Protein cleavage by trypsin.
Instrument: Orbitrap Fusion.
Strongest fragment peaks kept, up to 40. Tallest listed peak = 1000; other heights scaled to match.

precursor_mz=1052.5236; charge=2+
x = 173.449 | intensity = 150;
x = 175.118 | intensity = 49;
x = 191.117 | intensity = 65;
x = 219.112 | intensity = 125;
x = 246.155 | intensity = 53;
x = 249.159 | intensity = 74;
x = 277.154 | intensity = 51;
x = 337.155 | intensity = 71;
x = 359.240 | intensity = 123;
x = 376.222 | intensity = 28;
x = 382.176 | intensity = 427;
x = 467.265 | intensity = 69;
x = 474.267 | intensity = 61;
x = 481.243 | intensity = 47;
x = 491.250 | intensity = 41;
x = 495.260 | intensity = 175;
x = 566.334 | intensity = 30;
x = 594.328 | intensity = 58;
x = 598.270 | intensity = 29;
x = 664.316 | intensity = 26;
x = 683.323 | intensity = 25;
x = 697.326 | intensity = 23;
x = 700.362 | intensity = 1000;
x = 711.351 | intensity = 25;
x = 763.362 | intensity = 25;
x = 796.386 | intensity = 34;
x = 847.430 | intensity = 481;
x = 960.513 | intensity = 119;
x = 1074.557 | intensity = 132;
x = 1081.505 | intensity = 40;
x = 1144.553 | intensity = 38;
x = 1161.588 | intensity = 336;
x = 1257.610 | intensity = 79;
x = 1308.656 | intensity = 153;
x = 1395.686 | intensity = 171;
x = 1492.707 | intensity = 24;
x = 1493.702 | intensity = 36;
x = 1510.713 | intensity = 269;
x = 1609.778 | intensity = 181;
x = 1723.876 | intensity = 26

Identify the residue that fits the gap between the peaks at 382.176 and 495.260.
The gap comes to 113.084. The residue that fits is leucine or isoleucine (L/I), residue mass 113.084.

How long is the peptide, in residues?
The peptide is 18 residues long.

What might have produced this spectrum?
AFYIVDSFSNLFPEDIAR (confidence 0.99)

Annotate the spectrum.
175.118 = y1 | 191.117 = a2 | 219.112 = b2 | 246.155 = y2 | 249.159 = YI-CO internal | 277.154 = YI internal | 359.240 = y3 | 376.222 = YIV internal | 382.176 = b3 | 467.265 = a4 | 474.267 = y4 | 491.250 = YIVD internal | 495.260 = b4 | 566.334 = a5 | 594.328 = b5 | 700.362 = y6 | 796.386 = b7 | 847.430 = y7 | 960.513 = y8 | 1074.557 = y9 | 1161.588 = y10 | 1257.610 = b11 | 1308.656 = y11 | 1395.686 = y12 | 1492.707 = y13-H2O | 1493.702 = y13-H2O M+1 | 1510.713 = y13 | 1609.778 = y14

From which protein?
HMGL-like protein (CLOSTASPAR_01051, C0CVP8, [Clostridium] asparagiforme), residues 158 to 175.

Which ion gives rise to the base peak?
At m/z 700.362 the ion is y6, which denotes the last 6 residues (PEDIAR), charge 1+.

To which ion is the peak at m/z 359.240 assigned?
mz=359.240; ion=y3; description=the last 3 residues (IAR), charge 1+